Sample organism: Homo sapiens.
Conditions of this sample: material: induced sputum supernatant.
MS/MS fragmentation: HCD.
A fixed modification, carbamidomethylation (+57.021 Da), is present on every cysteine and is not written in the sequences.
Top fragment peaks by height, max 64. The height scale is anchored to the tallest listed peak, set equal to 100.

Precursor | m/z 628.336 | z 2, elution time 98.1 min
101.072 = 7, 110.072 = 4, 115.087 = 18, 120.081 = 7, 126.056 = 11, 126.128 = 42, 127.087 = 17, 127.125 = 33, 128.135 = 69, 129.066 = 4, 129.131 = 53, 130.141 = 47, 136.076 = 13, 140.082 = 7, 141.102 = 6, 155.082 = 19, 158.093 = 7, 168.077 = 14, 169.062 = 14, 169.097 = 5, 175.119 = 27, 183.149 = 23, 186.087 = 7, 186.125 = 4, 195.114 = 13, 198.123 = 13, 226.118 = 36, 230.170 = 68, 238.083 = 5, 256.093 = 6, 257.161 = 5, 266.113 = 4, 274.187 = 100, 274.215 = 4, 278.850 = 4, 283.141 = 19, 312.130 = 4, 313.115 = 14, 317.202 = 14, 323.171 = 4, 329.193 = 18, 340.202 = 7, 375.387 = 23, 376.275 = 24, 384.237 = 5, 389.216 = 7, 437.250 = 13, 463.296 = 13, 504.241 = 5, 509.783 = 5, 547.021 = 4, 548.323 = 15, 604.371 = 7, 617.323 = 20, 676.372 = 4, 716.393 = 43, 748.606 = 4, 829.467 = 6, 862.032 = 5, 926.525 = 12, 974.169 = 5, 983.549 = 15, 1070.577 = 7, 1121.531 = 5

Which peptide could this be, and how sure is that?
QGSGPIVLDDVR, very strong, 99%

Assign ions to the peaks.
101.072  a1+
158.093  a2+
168.077  b2-H2O+
169.062  b2-NH3+
175.119  y1+
186.087  b2+
256.093  b3-NH3+
257.161  y2-NH3+
274.187  y2+
312.130  b4-H2O+
313.115  b4-NH3+
389.216  y3+
504.241  y4+
617.323  y5+
716.393  y6+
829.467  y7+
926.525  y8+
983.549  y9+
1070.577  y10+

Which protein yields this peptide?
Scavenger receptor cysteine-rich domain-containing protein DMBT1 (DMBT1, Q9UGM3), residues 291 to 302.

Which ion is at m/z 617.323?
Peak at m/z 617.323, assigned y5+: the last 5 residues (LDDVR), charge 1+.